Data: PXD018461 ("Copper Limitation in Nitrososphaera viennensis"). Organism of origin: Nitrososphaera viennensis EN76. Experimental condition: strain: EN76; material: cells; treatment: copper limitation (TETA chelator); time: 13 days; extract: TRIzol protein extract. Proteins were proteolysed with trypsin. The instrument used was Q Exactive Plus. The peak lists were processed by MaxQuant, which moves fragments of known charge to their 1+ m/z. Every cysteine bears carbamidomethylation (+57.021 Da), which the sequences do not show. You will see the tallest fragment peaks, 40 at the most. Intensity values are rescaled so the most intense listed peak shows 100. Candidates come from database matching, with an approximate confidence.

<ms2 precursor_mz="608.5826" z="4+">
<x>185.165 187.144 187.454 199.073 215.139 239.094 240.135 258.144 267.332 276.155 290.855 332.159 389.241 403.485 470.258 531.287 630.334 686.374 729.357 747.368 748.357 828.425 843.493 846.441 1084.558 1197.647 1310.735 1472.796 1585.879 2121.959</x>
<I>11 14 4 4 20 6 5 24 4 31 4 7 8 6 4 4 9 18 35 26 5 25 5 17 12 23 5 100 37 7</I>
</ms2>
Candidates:
* ESKAPYAVITLENIRDEIIEK (0.90)
Chemical formula: C108H179N27O36
Theoretical neutral mass: 2430.3006 Da
Precursor mass error: +0.3 ppm
Share of listed intensity explained: 77%
Backbone bonds with an ion: 6 of 20
Source protein: Multifunctional fusion protein (rpoA, A0A060HJ87)
Taxon: Nitrososphaera viennensis
Fragment matches:
276.155: y_2
389.241: y_3
686.374: y_11++
1472.796: y_12
1585.879: y_13
747.368: b_7
846.441: b_8
258.144: y_2-H2O
199.073: b_2-H2O
729.357: b_7-H2O
828.425: b_8-H2O
187.144: int. IT-CO
215.139: int. IT
332.159: int. APY
470.258: int. LENI